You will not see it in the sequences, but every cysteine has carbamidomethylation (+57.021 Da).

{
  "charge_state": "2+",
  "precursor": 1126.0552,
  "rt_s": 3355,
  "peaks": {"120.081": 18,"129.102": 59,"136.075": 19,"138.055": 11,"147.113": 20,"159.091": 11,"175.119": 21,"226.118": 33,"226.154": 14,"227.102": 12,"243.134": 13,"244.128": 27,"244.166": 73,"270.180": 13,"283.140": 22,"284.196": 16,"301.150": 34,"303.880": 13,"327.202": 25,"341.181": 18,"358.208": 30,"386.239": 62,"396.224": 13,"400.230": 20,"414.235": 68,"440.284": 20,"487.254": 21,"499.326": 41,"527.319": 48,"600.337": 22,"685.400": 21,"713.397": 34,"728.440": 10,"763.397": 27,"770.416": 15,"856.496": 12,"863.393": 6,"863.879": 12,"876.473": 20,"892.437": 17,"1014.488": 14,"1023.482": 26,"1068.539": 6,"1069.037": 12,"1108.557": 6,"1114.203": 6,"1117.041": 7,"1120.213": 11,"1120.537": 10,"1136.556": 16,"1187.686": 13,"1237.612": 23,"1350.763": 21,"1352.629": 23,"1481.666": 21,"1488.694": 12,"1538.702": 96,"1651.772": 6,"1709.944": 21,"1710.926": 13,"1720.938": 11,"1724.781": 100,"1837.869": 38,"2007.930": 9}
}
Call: N(deam)KGIIWGEDTLMEYLENPK (secure, 99%)
Chemical formula: C101H155N23O33S | Monoisotopic mass: 2250.0878 Da | Error: +3.6 ppm | Organism: Homo sapiens | Observed mass: 2250.096 Da
Marked peaks: 1724.781 y14; 1538.702 y13; 244.166 y2; 414.235 b4; 386.239 a4; 129.102 y1-H2O; 527.319 b5; 499.326 a5; 1837.869 y15; 301.150 b3; 713.397 b6; 226.118 b2-H2O; 358.208 y3; 763.397 y6; 244.128 b2; 1023.482 y8; 1237.612 y10; 1352.629 y11; 600.337 y5; 283.140 b3-H2O; 1481.666 y12; 487.254 y4; 685.400 a6; 147.113 y1; 136.075 immonium Y; 341.181 y3-NH3; 892.437 y7; 284.196 int GII; 1136.556 y9; 770.416 b7; 226.154 y2-H2O; 1014.488 b9; 396.224 b4-H2O; 243.134 int LE; 1069.037 y18 2+ isotope; 1488.694 b13; 227.102 b2-NH3; 159.091 immonium W; 2007.930 b17; 1117.041 prec-H2O 2+; 1651.772 b14; 1068.539 y18 2+

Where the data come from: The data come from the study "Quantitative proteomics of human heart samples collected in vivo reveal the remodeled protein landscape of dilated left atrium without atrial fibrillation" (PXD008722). Taxon: Homo sapiens. The protein sample was treated with trypsin for digestion. Which instrument and fragmentation? Q Exactive and HCD.